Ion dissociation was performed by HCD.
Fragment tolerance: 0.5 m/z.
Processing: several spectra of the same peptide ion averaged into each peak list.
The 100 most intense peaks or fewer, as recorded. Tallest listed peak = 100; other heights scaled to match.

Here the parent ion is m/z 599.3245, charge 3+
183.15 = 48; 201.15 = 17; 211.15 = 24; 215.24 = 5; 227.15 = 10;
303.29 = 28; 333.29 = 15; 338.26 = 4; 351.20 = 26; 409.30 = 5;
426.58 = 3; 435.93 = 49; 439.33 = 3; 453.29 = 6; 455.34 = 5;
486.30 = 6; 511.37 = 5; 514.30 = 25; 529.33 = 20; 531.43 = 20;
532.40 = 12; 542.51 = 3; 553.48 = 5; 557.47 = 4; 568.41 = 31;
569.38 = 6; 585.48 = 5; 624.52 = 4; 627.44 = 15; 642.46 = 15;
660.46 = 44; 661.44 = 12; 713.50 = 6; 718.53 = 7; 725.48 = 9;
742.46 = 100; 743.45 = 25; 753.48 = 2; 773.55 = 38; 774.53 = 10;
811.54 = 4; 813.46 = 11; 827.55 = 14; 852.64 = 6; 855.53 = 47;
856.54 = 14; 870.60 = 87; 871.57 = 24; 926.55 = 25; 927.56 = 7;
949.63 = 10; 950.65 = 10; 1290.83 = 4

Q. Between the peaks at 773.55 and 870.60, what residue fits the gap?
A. The distance between the peaks is 97.05, which fits the residue mass of proline (P), 97.05.

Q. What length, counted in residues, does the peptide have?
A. The peptide is 16 residues long.

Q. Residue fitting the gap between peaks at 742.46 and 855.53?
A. Gap: 113.07 | Match: leucine or isoleucine (L/I) | Residue mass: 113.08

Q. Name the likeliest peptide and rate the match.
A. NVHYLDIAPLEIDVGK
Estimated probability: 99%
Could also be: nothing close

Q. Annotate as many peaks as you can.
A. y3 at 303.29; y5 at 531.43; y6 at 660.46; y7 at 773.55; y8 at 870.60; y8 2+ at 435.93; y11 2+ at 585.48; b3 at 351.20; b4 at 514.30; b5 at 627.44; b6 at 742.46; b7 at 855.53; b8 at 926.55; y8-H2O at 852.64; b3-H2O at 333.29; b6-NH3 at 725.48; b11-H2O 2+ at 624.52; a4 at 486.30; a7 at 827.55; y6 13C at 661.44; b6 13C at 743.45; y7 13C at 774.53; b7 13C at 856.54; y8 13C at 871.57; b8 13C at 927.56